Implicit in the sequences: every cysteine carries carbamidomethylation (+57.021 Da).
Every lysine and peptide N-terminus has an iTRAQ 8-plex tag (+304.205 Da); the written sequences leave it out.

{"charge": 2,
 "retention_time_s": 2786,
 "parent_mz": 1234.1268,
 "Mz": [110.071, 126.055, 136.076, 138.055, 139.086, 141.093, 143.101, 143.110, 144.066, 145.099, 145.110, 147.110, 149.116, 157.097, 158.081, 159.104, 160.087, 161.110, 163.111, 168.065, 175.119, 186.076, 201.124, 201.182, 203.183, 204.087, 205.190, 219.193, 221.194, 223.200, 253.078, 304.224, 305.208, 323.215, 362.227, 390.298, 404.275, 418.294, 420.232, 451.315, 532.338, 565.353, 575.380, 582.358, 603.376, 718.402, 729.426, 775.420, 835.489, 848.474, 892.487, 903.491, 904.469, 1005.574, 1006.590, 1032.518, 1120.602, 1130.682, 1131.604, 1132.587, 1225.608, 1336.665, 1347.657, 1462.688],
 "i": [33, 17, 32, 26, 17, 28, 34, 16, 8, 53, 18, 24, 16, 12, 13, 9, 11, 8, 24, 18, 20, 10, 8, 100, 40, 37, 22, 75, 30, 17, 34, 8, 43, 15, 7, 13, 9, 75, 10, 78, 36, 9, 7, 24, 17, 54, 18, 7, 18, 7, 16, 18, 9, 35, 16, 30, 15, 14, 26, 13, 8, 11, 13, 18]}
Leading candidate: INADGQEVSEN[Deamidated]LYFMK
Confidence: 0.99
Modifications: deamidation on N11
Formula: C95[13C]14H171N25[15N]2O35S
Precursor error: -6.9 ppm
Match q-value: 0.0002
Protein: Ubiquitin carboxyl-terminal hydrolase (C7M84_021681, A0A3R7LP93)
Protein positions: 30-45
Organism: Penaeus vannamei
Stretches of unproven order: S9-E10
Peak labels: y(1) +K 451.32, y(2) +M 582.36, y(3) +F 729.43, y(4) +Y 892.49, y(5) +L 1005.57, y(6) +N[Deamidated] 1120.60, y(8) +SE 1336.67, b(1) +I 418.29, b(2) +N 532.34, b(3) +A 603.38, b(4) +D 718.40, b(5) +G 775.42, b(6) +Q 903.49, b(7) +E 1032.52, b(8) +V 1131.60, b(10) +SE 1347.66, b(11) +N[Deamidated] 1462.69, a(1) 390.30, a(3) 575.38, parent-NH3^2 1225.61, Imm-Y 136.08

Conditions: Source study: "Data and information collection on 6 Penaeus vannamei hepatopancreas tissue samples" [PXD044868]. Taxon: Penaeus vannamei. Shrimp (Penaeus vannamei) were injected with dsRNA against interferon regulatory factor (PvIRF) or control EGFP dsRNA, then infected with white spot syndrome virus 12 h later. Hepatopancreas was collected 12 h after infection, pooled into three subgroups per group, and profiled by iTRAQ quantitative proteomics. Conditions of this sample: material: hepatopancreas; treatment: white spot syndrome virus infection; time: 12 h post infection. The digest was prepared with trypsin. Spectra from Q Exactive HF.